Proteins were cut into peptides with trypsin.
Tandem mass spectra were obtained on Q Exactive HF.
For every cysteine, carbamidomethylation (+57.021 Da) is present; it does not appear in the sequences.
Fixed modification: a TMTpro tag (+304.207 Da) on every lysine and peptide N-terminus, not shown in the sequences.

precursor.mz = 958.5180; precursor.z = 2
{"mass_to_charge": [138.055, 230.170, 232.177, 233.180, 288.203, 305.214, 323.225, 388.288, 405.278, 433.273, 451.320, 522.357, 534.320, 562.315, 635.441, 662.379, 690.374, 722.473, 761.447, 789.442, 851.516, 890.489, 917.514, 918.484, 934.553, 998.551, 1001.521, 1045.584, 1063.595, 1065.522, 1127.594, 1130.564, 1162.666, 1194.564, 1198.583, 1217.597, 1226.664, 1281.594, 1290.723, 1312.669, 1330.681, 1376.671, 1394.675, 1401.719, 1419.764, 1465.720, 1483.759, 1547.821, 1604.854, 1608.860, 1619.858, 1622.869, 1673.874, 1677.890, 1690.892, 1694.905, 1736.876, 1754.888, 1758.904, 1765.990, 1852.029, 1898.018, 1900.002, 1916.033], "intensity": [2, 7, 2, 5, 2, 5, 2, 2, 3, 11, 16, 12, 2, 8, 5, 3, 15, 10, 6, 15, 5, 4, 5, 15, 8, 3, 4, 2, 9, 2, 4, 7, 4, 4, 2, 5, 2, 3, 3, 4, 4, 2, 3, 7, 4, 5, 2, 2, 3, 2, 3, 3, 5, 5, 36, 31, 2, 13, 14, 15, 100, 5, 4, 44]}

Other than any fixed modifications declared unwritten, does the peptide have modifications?
Yes, as follows: oxidation on M6.

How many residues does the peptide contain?
Residues: 11.

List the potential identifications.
{"QEQVEM(+15.99)ESLAK": "almost certain"}

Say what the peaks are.
* 305.214 = cleaved tag
* 405.278 = a1+
* 433.273 = b1+
* 451.320 = y1+
* 522.357 = y2+
* 534.320 = a2+
* 562.315 = b2+
* 635.441 = y3+
* 662.379 = a3+
* 690.374 = b3+
* 722.473 = y4+
* 761.447 = a4+
* 789.442 = b4+
* 851.516 = y5+
* 890.489 = a5+
* 918.484 = b5+
* 934.553 = y6-CH4SO+
* 998.551 = y6+
* 1001.521 = b6-CH4SO+
* 1063.595 = y7-CH4SO+
* 1065.522 = b6+
* 1127.594 = y7+
* 1130.564 = b7-CH4SO+
* 1162.666 = y8-CH4SO+
* 1194.564 = b7+
* 1217.597 = b8-CH4SO+
* 1226.664 = y8+
* 1281.594 = b8+
* 1290.723 = y9-CH4SO+
* 1330.681 = b9-CH4SO+
* 1376.671 = b9-H2O+
* 1394.675 = b9+
* 1401.719 = b10-CH4SO+
* 1419.764 = y10-CH4SO+
* 1465.720 = b10+
* 1483.759 = y10+
* 1916.033 = p+

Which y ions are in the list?
y1, y2, y3, y4, y5, y6, y7, y8 and y10.

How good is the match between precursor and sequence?
The error is -0.2 ppm, given a calculated m/z of 958.5182.